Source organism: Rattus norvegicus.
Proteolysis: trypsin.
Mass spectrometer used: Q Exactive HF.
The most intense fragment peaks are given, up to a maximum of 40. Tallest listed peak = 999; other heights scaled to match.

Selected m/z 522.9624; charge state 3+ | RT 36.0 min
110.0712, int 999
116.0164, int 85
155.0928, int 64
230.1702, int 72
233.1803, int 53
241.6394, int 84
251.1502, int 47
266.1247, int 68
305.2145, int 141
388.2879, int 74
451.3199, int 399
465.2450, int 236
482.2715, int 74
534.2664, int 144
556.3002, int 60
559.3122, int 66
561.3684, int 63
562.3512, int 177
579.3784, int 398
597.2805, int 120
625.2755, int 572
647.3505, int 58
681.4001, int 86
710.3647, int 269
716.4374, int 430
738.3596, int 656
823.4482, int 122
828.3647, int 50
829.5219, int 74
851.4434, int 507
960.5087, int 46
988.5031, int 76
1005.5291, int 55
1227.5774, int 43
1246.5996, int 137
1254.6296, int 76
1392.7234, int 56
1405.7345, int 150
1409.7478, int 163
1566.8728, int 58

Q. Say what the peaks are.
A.
- 451.32: y1
- 579.38: y2
- 716.44: y3
- 829.52: y4
- 465.25: b1
- 625.28: b2
- 738.36: b3
- 851.44: b4
- 988.50: b5
- 561.37: y2-H2O
- 562.35: y2-NH3
- 597.28: a2
- 710.36: a3
- 823.45: a4
- 960.51: a5
- 1566.87: parent
- 251.15: int. LH
- 266.12: int. HQ
- 110.07: imm. H
- 305.21: whole tag

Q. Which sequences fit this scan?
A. [TMTpro]-C[Carbamidomethyl]C[Carbamidomethyl]LLHQK[TMTpro]
Match probability: 99%

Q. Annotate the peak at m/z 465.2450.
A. m/z 465.2450: b1, the first residue (C), charge 1+.

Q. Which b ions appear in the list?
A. b1, b2, b3, b4 and b5.

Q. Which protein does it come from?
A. Rab3 GTPase-activating protein catalytic subunit (Fragments) (Rab3gap1, P69735), residues 303 to 309; number of other genes with the same peptide: 1.